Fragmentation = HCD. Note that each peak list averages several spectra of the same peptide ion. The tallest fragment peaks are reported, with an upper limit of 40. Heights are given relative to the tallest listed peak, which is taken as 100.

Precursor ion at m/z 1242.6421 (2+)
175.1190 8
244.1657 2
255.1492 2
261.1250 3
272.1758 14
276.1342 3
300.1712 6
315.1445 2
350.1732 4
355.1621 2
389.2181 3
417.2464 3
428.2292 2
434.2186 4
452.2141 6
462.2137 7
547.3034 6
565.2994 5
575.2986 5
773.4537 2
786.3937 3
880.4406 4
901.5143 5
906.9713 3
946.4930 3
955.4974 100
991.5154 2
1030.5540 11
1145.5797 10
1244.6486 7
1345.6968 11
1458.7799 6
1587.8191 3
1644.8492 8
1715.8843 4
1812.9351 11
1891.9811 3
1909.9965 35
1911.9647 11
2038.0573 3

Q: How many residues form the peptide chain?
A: Residues: 24.

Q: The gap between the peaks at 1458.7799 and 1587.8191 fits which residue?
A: The residue mass of glutamate (E) is 129.0426, which matches the gap of 129.0392.

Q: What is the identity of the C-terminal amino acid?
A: R, arginine.

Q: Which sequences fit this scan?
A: WIFGAPPAGEITVDEGATAAILER (0.99)

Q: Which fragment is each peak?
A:
m/z 175.1190: y1
m/z 417.2464: y3
m/z 773.4537: y7
m/z 901.5143: y9
m/z 1030.5540: y10
m/z 1145.5797: y11
m/z 1244.6486: y12
m/z 1345.6968: y13
m/z 1458.7799: y14
m/z 1587.8191: y15
m/z 1644.8492: y16
m/z 1715.8843: y17
m/z 906.9713: y18(2+)
m/z 1909.9965: y19
m/z 955.4974: y19(2+)
m/z 2038.0573: y21
m/z 300.1712: b2
m/z 575.2986: b5
m/z 1891.9811: y19-H2O
m/z 946.4930: y19-H2O(2+)
m/z 272.1758: a2
m/z 547.3034: a5
m/z 276.1342: internal FGA
m/z 355.1621: internal PAGE
m/z 389.2181: internal IFGA
m/z 452.2141: internal PPAGE
m/z 565.2994: internal PPAGEI

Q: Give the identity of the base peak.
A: m/z: 955.4974 | Ion: y19(2+) | Description: the last 19 residues (PPAGEITVDEGATAAILER), charge 2+

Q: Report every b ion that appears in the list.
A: b2 and b5.